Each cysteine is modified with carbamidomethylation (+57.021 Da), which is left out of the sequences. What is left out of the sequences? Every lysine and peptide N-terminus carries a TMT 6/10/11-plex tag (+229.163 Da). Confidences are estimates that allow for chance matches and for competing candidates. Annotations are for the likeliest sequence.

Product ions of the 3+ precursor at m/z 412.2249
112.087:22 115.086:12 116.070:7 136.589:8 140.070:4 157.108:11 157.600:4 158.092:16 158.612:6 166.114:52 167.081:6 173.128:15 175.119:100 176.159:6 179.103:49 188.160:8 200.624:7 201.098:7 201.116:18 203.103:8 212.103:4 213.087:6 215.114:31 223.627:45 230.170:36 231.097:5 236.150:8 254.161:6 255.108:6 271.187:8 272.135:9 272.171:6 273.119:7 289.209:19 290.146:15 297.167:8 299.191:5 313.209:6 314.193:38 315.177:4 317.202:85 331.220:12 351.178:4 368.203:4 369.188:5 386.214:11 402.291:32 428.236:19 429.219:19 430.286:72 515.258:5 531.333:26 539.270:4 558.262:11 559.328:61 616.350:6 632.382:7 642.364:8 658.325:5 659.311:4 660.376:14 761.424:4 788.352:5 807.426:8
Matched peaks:
y1 +R 175.12
y2 +R 331.22
y2^2 166.11
y3^2 +N[+0.9840] 223.63
b1 +S 317.20
b2 +L 430.29
b3 +E 559.33
b4 +T 660.38
y1-H2O 157.11
y1-NH3 158.09
y2-H2O 313.21
y2-NH3 314.19
y2-NH3^2 157.60
y3-H2O 428.24
y3-NH3 429.22
y3-NH3^2 215.11
y4-NH3 558.26
y5-H2O 658.33
y5-NH3 659.31
y6-NH3 788.35
b4-H2O 642.36
a1 289.21
a2 402.29
a3 531.33
a4 632.38
int. ET-CO 203.10
int. ET-H2O 213.09
int. ET 231.10
int. N[+0.9840]R 272.14
imm. R-NH3 112.09
tag ion 230.17
Top candidate: SLETEN[+0.9840]RR
Probability correct: 99%
Close rivals: none
Elemental formula: C47[13C]4H88N15[15N]O19 | Intensity explained: 74% | Bonds covered: 7 of 7 | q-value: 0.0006 | Protein: Keratin, type I cytoskeletal 18 (KRT18, P05783)

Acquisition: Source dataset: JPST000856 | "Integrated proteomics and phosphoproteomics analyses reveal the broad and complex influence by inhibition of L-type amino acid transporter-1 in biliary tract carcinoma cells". Sample origin: Homo sapiens. The sample: strain: KKU-213; material: biliary tract cancer cells; extract: whole proteome. The proteins had been digested by trypsin. The instrument was Q Exactive.